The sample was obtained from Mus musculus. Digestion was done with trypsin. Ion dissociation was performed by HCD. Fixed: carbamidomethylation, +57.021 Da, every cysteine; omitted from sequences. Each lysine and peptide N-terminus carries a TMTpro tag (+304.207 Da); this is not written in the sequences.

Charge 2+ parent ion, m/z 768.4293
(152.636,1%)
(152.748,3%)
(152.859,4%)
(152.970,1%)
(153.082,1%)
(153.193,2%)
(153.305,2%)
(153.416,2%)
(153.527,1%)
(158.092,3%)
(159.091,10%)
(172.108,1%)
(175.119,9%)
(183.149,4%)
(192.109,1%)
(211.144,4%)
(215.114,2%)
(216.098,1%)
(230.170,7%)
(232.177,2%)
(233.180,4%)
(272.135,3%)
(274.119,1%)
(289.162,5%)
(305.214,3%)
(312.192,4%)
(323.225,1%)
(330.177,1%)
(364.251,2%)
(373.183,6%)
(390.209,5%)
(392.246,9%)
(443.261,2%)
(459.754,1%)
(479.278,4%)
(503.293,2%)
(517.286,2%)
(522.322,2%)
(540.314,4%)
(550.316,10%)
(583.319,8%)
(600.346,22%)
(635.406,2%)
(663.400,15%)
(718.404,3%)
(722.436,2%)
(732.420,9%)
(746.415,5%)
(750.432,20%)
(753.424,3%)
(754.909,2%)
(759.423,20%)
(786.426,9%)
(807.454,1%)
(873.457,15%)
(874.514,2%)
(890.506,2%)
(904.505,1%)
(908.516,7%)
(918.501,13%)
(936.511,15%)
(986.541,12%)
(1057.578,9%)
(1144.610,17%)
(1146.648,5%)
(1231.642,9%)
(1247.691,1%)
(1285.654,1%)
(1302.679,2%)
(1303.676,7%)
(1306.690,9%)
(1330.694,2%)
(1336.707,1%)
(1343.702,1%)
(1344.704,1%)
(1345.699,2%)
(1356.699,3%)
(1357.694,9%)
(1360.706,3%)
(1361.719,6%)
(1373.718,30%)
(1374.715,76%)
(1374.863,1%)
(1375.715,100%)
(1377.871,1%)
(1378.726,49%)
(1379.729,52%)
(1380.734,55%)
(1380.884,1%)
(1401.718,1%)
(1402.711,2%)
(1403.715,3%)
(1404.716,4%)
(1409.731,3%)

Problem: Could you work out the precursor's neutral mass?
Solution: M = (m/z − 1.00728) × 2 = 1534.844 Da.

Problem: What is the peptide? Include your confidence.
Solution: SSALSWPITGGR, 99%

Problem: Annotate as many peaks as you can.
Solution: y(1)-NH3+ (158.092), immonium W (159.091), y(1)+ (175.119), y(2)-NH3+ (215.114), int. TGG (216.098), y(3)-NH3+ (272.135), y(3)+ (289.162), cleaved tag (305.214), int. PIT (312.192), a(1)+ (364.251), y(4)-NH3+ (373.183), y(4)+ (390.209), b(1)+ (392.246), b(2)+ (479.278), y(5)+ (503.293), a(3)+ (522.322), b(3)+ (550.316), y(6)-NH3+ (583.319), y(6)+ (600.346), a(4)+ (635.406), b(4)+ (663.400), a(5)+ (722.436), b(5)-H2O+ (732.420), b(5)+ (750.432), p-H2O++ (759.423), y(7)+ (786.426), y(8)+ (873.457), a(6)+ (908.516), b(6)-H2O+ (918.501), b(6)+ (936.511), y(9)+ (986.541), y(10)+ (1057.578), y(11)+ (1144.610), b(8)+ (1146.648), b(9)+ (1247.691)

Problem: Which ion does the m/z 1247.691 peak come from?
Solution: The peak at m/z 1247.691 belongs to b(9)+, i.e. the first 9 residues (SSALSWPIT), charge 1+.